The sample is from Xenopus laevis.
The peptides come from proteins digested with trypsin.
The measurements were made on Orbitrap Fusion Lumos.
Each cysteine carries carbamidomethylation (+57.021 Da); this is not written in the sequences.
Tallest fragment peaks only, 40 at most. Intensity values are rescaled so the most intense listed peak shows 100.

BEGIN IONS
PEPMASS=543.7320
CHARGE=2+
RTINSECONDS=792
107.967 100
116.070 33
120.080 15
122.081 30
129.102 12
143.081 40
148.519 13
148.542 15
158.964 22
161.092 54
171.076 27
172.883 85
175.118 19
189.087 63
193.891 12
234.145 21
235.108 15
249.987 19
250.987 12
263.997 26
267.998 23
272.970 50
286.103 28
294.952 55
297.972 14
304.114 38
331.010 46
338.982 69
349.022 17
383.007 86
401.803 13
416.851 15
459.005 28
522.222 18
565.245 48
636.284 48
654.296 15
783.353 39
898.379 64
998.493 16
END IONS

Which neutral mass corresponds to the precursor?
1085.449 Da, from (m/z − 1.00728) × 2.

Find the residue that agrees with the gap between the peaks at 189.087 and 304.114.
The peaks are 115.027 apart, matching aspartate (D) with residue mass 115.027.

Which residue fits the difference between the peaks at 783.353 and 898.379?
The gap amounts to 115.026; the matching residue is aspartate (D) at residue mass 115.027.

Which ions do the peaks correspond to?
y2 234.145, y5 565.245, y6 636.284, y7 783.353, y8 898.379, b2 189.087, b3 304.114, b5 522.222, y1-H2O 129.102, b2-H2O 171.076, b3-H2O 286.103, a2 161.092, immonium F 120.080

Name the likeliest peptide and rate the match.
STDFASEDSK
Estimated confidence: very strong, 99%

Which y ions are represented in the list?
y2, y5, y6, y7 and y8.

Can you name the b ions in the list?
b2, b3 and b5.

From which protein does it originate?
ATP-dependent RNA helicase FANCM (fancm.L, D5MDW0), residues 960 to 969; it is shared, with other genes numbering 1.

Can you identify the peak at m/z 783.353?
The m/z 783.353 peak is y7, meaning the last 7 residues (FASEDSK), charge 1+.